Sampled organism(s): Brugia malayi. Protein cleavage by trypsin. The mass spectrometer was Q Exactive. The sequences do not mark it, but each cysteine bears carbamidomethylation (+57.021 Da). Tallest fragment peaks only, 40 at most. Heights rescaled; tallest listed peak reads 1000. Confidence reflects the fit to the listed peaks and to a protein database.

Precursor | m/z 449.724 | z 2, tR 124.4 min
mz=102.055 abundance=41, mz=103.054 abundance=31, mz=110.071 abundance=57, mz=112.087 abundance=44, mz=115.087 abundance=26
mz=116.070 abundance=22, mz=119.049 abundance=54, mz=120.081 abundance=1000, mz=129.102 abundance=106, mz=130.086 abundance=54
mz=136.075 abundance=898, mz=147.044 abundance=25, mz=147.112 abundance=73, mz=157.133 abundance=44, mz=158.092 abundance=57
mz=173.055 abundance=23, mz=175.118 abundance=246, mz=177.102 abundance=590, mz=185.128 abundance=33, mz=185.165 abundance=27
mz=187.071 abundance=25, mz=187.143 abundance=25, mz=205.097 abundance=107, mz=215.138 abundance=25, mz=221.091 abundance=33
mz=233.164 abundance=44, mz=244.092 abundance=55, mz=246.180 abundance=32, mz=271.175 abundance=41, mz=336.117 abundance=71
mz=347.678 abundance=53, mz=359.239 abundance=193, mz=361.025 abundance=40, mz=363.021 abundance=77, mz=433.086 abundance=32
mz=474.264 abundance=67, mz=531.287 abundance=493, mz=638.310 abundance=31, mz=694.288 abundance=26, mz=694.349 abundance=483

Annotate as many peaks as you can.
175.118 is y1 +R, 359.239 is y3 +AL, 474.264 is y4 +D, 531.287 is y5 +G, 694.349 is y6 +Y, 347.678 is y6^2+, 205.097 is b2 +GF, 158.092 is y1-NH3, 271.175 is y2-NH3, 177.102 is a2, 157.133 is AL-CO internal, 173.055 is GD internal, 185.128 is AL internal, 187.071 is DA internal, 221.091 is YG internal, 244.092 is GDA internal, 336.117 is YGD internal, 112.087 is imm R-NH3, 120.081 is imm F, 136.075 is imm Y

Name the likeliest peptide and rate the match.
GFYGDALR (99%)

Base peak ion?
You are looking at imm F at m/z 120.081, which corresponds to the immonium ion of phenylalanine.